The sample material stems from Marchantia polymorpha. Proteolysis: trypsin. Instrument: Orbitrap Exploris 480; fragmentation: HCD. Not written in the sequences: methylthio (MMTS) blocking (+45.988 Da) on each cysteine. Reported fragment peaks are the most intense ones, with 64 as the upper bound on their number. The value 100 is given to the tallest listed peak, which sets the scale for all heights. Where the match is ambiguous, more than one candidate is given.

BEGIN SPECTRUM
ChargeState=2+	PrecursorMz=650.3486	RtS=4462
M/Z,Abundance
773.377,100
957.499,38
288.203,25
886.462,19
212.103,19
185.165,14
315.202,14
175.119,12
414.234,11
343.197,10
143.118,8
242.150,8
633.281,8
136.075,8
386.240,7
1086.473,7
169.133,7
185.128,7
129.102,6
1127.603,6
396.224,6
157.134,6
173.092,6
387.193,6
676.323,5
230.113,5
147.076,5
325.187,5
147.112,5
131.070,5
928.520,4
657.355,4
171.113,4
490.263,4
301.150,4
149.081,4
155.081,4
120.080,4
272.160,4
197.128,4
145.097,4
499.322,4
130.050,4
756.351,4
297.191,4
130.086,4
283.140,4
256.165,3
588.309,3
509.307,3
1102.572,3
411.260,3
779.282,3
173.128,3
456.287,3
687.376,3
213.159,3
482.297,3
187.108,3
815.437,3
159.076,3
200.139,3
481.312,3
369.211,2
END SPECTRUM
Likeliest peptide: ATGIALPGESDLR
Assignment confidence: 0.99
Elemental formula: C55H94N16O20; Theoretical neutral mass: 1298.6830 Da; Precursor error: -0.3 ppm; Bond coverage: 9 of 12; Taxon: Marchantia polymorpha; Residues whose order the peaks leave open: A1-T2, G8-E9, S10-D11
Marked peaks:
- y1+, 175.12
- y2+, 288.20
- y4+, 490.26
- y6+, 676.32
- y7+, 773.38
- y7++, 387.19
- y8+, 886.46
- y9+, 957.50
- y11+, 1127.60
- b2+, 173.09
- b3+, 230.11
- b4+, 343.20
- b5+, 414.23
- y7-NH3+, 756.35
- b2-H2O+, 155.08
- b3-H2O+, 212.10
- b4-H2O+, 325.19
- b5-H2O+, 396.22
- b6-H2O+, 509.31
- a2+, 145.10
- a4+, 315.20
- a5+, 386.24
- int GI-CO, 143.12
- int IA-CO, 157.13
- int TG, 159.08
- int GI, 171.11
- int IA, 185.13
- int GIA, 242.15
- int TGI, 272.16